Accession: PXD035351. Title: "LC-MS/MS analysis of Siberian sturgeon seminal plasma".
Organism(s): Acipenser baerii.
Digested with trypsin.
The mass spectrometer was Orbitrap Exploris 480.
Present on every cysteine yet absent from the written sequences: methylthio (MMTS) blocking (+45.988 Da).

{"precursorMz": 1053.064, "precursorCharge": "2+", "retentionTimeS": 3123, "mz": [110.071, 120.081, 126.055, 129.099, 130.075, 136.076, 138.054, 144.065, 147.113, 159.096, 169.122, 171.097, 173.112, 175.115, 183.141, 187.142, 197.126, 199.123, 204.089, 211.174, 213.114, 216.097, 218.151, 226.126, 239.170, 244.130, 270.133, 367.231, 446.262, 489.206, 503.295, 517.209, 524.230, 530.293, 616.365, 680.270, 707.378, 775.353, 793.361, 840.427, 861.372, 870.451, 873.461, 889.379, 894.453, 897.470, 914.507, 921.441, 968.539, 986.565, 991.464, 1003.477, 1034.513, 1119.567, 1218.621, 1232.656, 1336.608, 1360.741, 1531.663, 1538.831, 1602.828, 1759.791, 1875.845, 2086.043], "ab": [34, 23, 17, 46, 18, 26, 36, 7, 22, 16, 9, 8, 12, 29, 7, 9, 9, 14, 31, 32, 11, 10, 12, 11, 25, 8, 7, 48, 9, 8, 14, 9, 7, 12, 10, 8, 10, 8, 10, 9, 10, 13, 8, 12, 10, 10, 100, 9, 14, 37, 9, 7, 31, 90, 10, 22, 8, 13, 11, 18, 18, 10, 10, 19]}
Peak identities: 147.113 = y1 +K | 218.151 = y2 +A | 446.262 = y4 +EV | 894.453 = y8 | 1119.567 = y10 +PQ | 1232.656 = y11 +L | 1360.741 = y12 +K | 367.231 = b3 +[Delta:H(2)C(2)]-LVQ | 530.293 = b4 +Y | 986.565 = b8 | 968.539 = b8-H2O | 120.081 = imm F | 136.076 = imm Y
Candidate peptides:
* [Delta:H(2)C(2)]-LVQYSQKLPQATFEEVAK 0.90
Monoisotopic mass: 2104.1205 Da | Share of listed intensity explained: 29%